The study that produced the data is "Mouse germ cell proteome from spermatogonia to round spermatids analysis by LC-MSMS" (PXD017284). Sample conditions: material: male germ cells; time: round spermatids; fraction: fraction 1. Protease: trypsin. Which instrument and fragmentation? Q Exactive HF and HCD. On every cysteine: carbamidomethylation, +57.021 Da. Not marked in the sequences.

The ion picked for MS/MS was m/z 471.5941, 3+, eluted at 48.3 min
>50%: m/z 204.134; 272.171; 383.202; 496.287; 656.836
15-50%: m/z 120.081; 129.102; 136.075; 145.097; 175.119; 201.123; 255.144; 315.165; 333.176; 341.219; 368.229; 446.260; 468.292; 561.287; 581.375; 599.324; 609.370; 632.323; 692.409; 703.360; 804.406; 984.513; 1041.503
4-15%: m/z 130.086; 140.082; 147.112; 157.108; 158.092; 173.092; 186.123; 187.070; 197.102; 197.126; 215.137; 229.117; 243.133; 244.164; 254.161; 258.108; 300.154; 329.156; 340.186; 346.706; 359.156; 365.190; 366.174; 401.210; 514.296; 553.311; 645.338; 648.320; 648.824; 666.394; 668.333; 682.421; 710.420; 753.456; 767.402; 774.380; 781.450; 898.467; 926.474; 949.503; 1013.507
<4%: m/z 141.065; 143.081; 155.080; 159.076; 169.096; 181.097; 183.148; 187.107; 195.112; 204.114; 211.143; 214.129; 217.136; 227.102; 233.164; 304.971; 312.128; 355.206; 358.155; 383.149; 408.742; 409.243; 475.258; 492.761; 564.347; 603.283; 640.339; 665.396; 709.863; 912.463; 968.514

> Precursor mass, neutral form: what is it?
Take the m/z, subtract 1.00728, multiply what remains by 3, and you get 1411.760 Da.

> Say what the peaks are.
147.11 (y1) | 204.13 (y2) | 333.18 (y3) | 446.26 (y4) | 561.29 (y5) | 632.32 (y6) | 703.36 (y7) | 804.41 (y8) | 254.16 (b2) | 383.20 (b3) | 496.29 (b4) | 609.37 (b5) | 710.42 (b6) | 781.45 (b7) | 129.10 (y1-H2O) | 130.09 (y1-NH3) | 186.12 (y2-H2O) | 187.11 (y2-NH3) | 315.17 (y3-H2O) | 365.19 (b3-H2O) | 366.17 (b3-NH3) | 692.41 (b6-H2O) | 346.71 (b6-H2O²⁺) | 949.50 (b9-H2O) | 475.26 (b9-H2O²⁺) | 355.21 (a3) | 468.29 (a4) | 581.38 (a5) | 682.42 (a6) | 753.46 (a7) | 143.08 (AA internal) | 145.10 (TA-CO internal) | 155.08 (TA-H2O internal) | 159.08 (AD-CO internal) | 173.09 (TA internal) | 187.07 (AD internal) | 197.13 (LT-H2O internal) | 201.12 (DL-CO internal) | 215.14 (LT internal) | 227.10 (PE internal) | 229.12 (DL internal) | 243.13 (EL internal) | 258.11 (AAD internal) | 300.15 (ADL internal) | 340.19 (PEL internal) | 359.16 (TAAD internal)

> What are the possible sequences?
1. RPELLTAADLEGK (0.99)

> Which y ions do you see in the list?
y1, y2, y3, y4, y5, y6, y7 and y8.